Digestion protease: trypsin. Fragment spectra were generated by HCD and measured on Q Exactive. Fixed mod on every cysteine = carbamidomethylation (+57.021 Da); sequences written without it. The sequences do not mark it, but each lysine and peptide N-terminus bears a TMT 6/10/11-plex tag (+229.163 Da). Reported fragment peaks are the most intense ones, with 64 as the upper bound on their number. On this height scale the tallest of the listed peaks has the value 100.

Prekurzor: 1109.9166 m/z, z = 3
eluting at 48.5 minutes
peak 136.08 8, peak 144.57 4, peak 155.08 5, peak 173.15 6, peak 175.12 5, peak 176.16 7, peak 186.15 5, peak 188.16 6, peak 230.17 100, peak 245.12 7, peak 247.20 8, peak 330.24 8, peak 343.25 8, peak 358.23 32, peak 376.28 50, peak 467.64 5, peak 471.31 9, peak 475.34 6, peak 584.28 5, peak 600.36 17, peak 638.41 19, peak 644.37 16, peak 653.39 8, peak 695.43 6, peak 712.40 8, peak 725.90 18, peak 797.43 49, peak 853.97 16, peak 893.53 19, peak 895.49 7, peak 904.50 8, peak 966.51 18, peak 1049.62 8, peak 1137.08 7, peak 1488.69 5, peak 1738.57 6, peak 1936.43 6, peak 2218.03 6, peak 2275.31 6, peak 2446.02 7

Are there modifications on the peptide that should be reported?
Yes, list methylation on E9 and oxidation on M19.

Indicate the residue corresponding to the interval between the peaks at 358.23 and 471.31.
The distance between the peaks is 113.08, which fits the residue mass of leucine or isoleucine (L/I), 113.08.

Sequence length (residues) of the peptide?
It has 22 residues.

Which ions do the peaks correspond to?
m/z 376.28: y_1
m/z 475.34: y_2
m/z 638.41: y_3
m/z 358.23: b_1
m/z 471.31: b_2
m/z 600.36: b_3
m/z 644.37: b_7 2+
m/z 725.90: b_8 2+
m/z 797.43: b_9 2+
m/z 853.97: b_10 2+
m/z 904.50: b_11 2+
m/z 893.53: y_6-CH4SO
m/z 1049.62: y_8-CH4SO
m/z 895.49: b_11-H2O 2+
m/z 330.24: a_1
m/z 136.08: immonium Y
m/z 230.17: tag ion

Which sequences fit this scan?
QLENSEKYE(+14.02)ITYEDGVATM(+15.99)YVK (prob. 90%)

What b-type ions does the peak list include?
b1, b2, b3, b7, b8, b9, b10 and b11.

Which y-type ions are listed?
y1, y2 and y3.

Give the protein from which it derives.
Titin (Ttn, A2ASS6), residues 33397 to 33418.